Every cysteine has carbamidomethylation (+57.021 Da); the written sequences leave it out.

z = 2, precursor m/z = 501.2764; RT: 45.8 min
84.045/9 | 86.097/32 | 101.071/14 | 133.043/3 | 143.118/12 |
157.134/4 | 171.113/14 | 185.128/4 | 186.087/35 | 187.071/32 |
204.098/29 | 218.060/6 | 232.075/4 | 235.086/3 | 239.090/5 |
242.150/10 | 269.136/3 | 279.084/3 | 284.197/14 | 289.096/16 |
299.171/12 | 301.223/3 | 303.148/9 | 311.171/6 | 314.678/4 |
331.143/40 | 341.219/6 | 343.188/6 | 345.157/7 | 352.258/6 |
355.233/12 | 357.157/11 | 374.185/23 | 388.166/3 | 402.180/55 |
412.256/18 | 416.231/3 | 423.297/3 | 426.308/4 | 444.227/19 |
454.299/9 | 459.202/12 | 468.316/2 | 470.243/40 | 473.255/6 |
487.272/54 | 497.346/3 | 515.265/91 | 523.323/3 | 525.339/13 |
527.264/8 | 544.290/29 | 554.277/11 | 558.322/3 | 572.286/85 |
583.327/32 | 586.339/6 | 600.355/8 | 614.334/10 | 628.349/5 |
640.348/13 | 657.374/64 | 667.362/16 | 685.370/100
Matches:
1) IACGIIGLQG | 99%
Modifications: only the fixed ones; Monoisotopic mass: 1000.5376 Da; Precursor error: +0.7 ppm; Matched intensity: 63%; Bond coverage: 7 of 9
Fragment assignments:
y2: 204.098
b2: 185.128
b3: 345.157
b4: 402.180
b5: 515.265
b6: 628.349
b7: 685.370
y2-H2O: 186.087
y2-NH3: 187.071
y3-H2O: 299.171
b7-H2O: 667.362
a2: 157.134
a4: 374.185
a5: 487.272
a6: 600.355
a7: 657.374
internal-GII: 284.197
internal-ACG: 289.096
internal-CGI: 331.143
internal-GIIG: 341.219
internal-IGLQ: 412.256
internal-CGII: 444.227
immonium Q-NH3: 84.045
immonium L/I: 86.097
immonium Q: 101.071
immonium C(cam): 133.043

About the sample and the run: Protease used: trypsin. What were the spectra measured on? Q Exactive.